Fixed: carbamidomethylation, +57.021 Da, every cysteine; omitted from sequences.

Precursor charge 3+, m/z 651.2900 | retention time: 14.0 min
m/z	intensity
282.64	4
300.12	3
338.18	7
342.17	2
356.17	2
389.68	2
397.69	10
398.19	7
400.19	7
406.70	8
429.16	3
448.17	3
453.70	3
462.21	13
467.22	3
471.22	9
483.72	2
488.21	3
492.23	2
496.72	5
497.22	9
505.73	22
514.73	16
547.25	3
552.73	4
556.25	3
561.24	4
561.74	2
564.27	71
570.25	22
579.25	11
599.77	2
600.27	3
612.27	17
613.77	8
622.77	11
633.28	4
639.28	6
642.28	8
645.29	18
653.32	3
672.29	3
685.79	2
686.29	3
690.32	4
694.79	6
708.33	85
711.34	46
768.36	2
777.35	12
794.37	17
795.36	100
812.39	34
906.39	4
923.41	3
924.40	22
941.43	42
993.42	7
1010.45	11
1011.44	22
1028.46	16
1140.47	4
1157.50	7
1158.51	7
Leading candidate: DGARPDVTESESGSPEYR [99%]
PTMs: none
Theoretical neutral mass: 1950.8555 Da
Matched intensity: 91%
Bond coverage: 11 of 17
Order taken from the database: D1-R4, P5-D6, G13-S14, Y17-R18
Peak annotations:
282.64	4	y4(2+)
300.12	3	?
338.18	7	y2
342.17	2	?
356.17	2	b7(2+)
389.68	2	?
397.69	10	b8-H2O(2+)
398.19	7	y7(2+)
400.19	7	b4
406.70	8	b8(2+)
429.16	3	?
448.17	3	?
453.70	3	y8-H2O(2+)
462.21	13	b9-H2O(2+)
467.22	3	y3
471.22	9	b9(2+)
483.72	2	?
488.21	3	?
492.23	2	?
496.72	5	?
497.22	9	?
505.73	22	b10-H2O(2+)
514.73	16	b10(2+)
547.25	3	y4-NH3
552.73	4	?
556.25	3	?
561.24	4	?
561.74	2	y10-H2O(2+)
564.27	71	y4
570.25	22	b11-H2O(2+)
579.25	11	b11(2+)
599.77	2	?
600.27	3	?
612.27	17	b6
613.77	8	b12-H2O(2+)
622.77	11	b12(2+)
633.28	4	?
639.28	6	?
642.28	8	b13-H2O(2+)
645.29	18	precursor-H2O(3+)
653.32	3	?
672.29	3	?
685.79	2	b14-H2O(2+)
686.29	3	b14-NH3(2+)
690.32	4	y6-H2O
694.79	6	b14(2+)
708.33	85	y6
711.34	46	b7
768.36	2	?
777.35	12	y7-H2O
794.37	17	b8-H2O
795.36	100	y7
812.39	34	b8
906.39	4	y8-H2O
923.41	3	b9-H2O
924.40	22	y8
941.43	42	b9
993.42	7	y9-H2O
1010.45	11	b10-H2O
1011.44	22	y9
1028.46	16	b10
1140.47	4	y10
1157.50	7	b11
1158.51	7	b11 iso1

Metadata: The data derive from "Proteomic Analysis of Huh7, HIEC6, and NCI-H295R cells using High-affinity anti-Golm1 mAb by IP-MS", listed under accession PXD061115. Sample species: Homo sapiens. Conditions of this sample: strain: HIEC-6; treatment: control IgG pull-down; extract: immunoprecipitation. Cleavage enzyme: trypsin. The instrument in this experiment was Bruker Daltonics timsTOF series.